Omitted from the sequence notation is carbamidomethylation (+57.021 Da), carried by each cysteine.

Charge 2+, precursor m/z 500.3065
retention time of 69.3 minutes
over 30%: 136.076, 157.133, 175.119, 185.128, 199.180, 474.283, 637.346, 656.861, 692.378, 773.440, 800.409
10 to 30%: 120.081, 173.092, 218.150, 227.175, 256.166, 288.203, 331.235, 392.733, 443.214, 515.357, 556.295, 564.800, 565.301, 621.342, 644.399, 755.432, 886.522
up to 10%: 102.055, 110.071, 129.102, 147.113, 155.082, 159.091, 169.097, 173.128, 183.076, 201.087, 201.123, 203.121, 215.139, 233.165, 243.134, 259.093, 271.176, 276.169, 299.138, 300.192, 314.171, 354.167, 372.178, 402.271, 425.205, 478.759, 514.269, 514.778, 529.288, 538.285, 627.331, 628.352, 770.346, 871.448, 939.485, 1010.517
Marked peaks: {"147.113": "y1", "218.150": "y2", "331.235": "y3", "402.271": "y4", "515.357": "y5", "644.399": "y6", "773.440": "y7", "886.522": "y8", "227.175": "b2", "129.102": "y1-H2O", "201.123": "y2-NH3", "755.432": "y7-H2O", "199.180": "a2", "256.166": "internal AIA", "314.171": "internal ELA", "354.167": "internal IEE-H2O", "372.178": "internal IEE", "443.214": "internal EELA", "102.055": "immonium E"}
Proposed peptides:
- LIEELAIAK - near certain
Modified residues: none
Species: Homo sapiens
Precursor neutral mass: 998.598 Da
Probably mixed in: EAYYWLR (2+), giving y1 175.119, b2 201.087, y2 288.203, y3 474.283, y4 637.346, y5 800.409, y6 871.448

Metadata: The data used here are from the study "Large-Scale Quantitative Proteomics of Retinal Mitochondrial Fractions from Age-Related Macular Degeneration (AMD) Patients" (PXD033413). Taxon: Homo sapiens. Experimental condition: material: retinal pigment epithelium, organelle-enriched fraction; clinical group: early AMD (Minnesota Grading System stage 2). Digestion of the proteins employed trypsin. These spectra were measured on Orbitrap Fusion Lumos.